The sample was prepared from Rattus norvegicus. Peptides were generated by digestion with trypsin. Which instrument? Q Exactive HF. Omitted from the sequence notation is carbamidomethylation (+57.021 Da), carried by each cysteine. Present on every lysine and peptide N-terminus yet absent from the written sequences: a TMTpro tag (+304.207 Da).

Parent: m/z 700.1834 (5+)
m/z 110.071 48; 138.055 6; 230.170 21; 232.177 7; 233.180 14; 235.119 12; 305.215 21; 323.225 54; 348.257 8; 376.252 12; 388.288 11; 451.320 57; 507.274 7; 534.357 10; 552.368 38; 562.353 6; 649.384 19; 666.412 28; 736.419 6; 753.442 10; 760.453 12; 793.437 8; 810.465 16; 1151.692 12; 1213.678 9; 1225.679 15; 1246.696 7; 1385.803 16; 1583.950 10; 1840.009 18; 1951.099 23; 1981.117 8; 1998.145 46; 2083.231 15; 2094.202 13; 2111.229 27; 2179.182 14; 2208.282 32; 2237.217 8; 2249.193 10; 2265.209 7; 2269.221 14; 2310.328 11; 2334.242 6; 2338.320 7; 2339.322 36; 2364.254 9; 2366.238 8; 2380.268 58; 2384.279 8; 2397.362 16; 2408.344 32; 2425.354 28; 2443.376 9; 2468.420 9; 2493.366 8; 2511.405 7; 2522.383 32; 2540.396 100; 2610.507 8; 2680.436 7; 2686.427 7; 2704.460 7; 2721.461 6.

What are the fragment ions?
451.320  y1 +K
552.368  y2 +T
666.412  y3 +N
753.442  y4 +S
810.465  y5 +G
507.274  b2 +SD
1583.950  b6
1998.145  b9 +REE
2111.229  b10 +I
2208.282  b11 +P
2339.322  b12 +M
1213.678  b13²⁺ +S
2540.396  b14 +N
534.357  y2-H2O
649.384  y3-NH3
736.419  y4-NH3
793.437  y5-NH3
1981.117  b9-NH3
2094.202  b10-NH3
2408.344  b13-H2O
2522.383  b14-H2O
2083.231  a10
305.215  tag ion

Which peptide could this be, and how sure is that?
SDKKPDREEIPMSNM(ox)GSNTK
Certainty: 85%
Could also be: SDKKPDREEIPM(ox)SNMGSNTK - 15%

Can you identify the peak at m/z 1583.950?
It is b6 at m/z 1583.950: the first 6 residues (SDKKPD), charge 1+.

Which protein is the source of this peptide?
Catenin delta 1 (Ctnnd1, A0ABK0LIE1), residues 879 to 898.

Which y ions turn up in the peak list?
y1, y2, y3, y4 and y5.

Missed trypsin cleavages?
Yes, 2; the enzyme did not cut after K3 and R7.